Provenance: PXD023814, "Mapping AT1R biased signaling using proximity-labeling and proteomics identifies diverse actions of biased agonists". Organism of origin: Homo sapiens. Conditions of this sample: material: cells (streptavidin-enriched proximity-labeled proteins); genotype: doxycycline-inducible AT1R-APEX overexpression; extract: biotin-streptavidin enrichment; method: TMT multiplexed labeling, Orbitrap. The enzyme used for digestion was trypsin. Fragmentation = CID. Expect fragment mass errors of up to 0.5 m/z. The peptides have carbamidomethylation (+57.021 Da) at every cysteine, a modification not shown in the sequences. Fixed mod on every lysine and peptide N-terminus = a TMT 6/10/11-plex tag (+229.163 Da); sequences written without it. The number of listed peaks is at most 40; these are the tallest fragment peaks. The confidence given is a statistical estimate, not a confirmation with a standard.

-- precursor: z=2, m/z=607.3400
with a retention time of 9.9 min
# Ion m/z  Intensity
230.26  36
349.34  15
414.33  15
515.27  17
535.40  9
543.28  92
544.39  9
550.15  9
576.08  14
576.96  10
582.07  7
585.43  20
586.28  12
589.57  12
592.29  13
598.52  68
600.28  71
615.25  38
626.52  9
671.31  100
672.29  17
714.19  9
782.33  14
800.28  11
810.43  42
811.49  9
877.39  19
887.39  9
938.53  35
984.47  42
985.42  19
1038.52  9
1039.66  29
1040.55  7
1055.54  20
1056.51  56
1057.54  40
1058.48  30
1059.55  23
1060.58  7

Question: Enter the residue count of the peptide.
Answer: 9 residues.

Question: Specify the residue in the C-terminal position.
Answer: Residue: arginine (R).

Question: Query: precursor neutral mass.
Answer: It is 1212.665 Da, since (m/z − 1.00728) × 2 gives that value.

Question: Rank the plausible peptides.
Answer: {"PSEGPLQTR": "very high, 99%"}

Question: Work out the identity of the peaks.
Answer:
671.31 y6
800.28 y7
887.39 y8
414.33 b2
543.28 b3
600.28 b4
810.43 b6
938.53 b7
1039.66 b8
515.27 a3
598.52 parent-18^2+
544.39 b3 iso1
672.29 y6 iso1
811.49 b6 iso1
1040.55 b8 iso1

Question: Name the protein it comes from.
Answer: Clathrin heavy chain 1 (CLTC, Q00610), residues 575 to 583.

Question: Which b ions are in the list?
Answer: b2, b3, b4, b6, b7 and b8.

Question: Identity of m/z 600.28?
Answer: You are looking at b4 at m/z 600.28, which corresponds to the first 4 residues (PSEG), charge 1+.